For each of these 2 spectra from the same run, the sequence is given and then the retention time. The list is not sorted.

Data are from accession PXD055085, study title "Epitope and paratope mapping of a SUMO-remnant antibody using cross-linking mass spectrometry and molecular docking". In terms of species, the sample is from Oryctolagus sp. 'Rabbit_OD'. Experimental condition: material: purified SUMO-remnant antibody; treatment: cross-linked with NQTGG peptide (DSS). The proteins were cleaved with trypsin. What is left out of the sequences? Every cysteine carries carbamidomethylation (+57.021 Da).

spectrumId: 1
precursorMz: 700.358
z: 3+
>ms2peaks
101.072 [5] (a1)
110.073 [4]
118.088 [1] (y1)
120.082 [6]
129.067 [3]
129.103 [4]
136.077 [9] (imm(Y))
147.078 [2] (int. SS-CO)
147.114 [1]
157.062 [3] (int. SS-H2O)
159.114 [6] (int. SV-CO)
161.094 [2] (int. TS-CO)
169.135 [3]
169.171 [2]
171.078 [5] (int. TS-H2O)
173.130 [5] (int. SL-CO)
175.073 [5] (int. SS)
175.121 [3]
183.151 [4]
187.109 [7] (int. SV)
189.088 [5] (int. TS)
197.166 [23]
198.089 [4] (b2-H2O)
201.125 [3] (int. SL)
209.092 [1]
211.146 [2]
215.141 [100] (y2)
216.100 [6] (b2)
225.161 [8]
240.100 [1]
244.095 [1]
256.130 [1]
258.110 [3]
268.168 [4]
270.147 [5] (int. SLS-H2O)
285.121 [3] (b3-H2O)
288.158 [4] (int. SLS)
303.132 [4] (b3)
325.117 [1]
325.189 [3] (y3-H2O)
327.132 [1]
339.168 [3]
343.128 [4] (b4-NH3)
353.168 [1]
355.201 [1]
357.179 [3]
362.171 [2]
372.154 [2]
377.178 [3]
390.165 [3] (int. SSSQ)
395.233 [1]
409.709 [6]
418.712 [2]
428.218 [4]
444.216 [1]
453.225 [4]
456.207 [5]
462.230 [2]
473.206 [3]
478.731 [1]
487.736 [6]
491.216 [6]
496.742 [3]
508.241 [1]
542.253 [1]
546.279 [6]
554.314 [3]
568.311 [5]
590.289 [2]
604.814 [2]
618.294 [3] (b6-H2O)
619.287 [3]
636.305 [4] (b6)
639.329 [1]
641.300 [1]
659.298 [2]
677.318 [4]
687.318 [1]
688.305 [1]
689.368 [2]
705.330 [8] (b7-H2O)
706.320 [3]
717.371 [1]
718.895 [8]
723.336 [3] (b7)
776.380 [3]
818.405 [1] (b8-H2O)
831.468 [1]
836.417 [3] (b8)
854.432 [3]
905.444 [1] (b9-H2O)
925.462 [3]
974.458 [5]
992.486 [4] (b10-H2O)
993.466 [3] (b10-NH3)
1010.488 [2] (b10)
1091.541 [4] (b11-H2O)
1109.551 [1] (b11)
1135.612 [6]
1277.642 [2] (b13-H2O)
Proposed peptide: QSSGLYSLSSVVSVTSSSQPV, probability 99%
Elution time: 92.4 minutes

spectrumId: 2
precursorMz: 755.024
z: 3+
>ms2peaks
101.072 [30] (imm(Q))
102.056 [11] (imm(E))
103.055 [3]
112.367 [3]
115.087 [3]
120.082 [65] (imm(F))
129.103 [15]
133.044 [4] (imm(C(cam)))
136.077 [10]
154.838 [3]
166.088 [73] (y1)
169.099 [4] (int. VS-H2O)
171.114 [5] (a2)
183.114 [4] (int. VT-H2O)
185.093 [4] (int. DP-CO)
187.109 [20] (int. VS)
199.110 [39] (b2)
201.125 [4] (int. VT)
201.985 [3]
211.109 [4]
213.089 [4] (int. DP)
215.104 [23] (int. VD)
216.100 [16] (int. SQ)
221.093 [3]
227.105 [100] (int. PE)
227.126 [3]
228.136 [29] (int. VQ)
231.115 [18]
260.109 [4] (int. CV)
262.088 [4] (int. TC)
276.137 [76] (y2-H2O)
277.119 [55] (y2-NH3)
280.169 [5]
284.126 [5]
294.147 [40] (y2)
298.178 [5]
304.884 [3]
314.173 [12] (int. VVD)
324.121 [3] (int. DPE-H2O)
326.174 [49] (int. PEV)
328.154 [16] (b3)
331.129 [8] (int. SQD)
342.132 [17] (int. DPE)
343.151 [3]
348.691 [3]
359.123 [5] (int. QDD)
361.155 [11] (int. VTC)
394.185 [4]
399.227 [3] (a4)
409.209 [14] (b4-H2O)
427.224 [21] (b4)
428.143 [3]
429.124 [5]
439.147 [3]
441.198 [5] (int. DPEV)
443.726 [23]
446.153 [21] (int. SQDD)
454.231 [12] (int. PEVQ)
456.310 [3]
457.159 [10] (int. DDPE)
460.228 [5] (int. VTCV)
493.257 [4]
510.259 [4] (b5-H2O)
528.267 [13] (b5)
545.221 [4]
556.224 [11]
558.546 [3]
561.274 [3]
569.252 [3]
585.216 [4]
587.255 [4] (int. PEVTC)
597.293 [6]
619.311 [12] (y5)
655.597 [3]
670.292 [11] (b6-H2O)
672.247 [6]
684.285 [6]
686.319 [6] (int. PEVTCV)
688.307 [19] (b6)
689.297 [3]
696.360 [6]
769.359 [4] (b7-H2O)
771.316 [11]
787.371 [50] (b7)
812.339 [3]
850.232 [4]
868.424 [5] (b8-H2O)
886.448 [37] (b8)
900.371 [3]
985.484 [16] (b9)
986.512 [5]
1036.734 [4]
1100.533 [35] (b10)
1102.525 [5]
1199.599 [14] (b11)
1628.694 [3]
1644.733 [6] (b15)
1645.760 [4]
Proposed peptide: TPEVTCVVVDVSQDDPEVQF, probability 99%
Elution time: 116.0 minutes